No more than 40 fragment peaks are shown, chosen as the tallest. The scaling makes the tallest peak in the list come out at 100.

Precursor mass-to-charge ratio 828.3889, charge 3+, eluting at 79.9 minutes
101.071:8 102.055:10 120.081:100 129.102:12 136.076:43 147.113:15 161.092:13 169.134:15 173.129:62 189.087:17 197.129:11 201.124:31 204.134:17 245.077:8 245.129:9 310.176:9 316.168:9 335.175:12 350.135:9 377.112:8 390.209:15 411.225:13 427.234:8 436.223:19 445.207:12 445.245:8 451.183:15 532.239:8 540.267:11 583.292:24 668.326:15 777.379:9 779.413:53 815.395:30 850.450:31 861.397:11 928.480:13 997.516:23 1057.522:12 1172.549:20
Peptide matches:
1. TVESPFAEYSSLDELFQETYK, 0.99
Modified residues: none; Monoisotopic mass: 2482.1428 Da; Bond coverage: 11 of 20; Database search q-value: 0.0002; Precursor neutral mass: 2482.145 Da; Specificity: one end was not made by the enzyme; Residues whose order the peaks leave open: T1-V2, E3-E8, Y9-L12
Annotated peaks:
Imm-Q	101.07
Imm-E	102.06
Imm-F	120.08
y1-H2O	129.10
Imm-Y	136.08
y1	147.11
a2	173.13
b2	201.12
int DE	245.08
int PF	245.13
y2	310.18
int PFA	316.17
y3	411.23
int PFAE	445.21
int AEYS	451.18
y4	540.27
y5	668.33
y6	815.40
b8	861.40
y7	928.48
y8	1057.52
y9	1172.55

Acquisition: The proteins had been digested by trypsin. The experiment used HCD for fragmentation.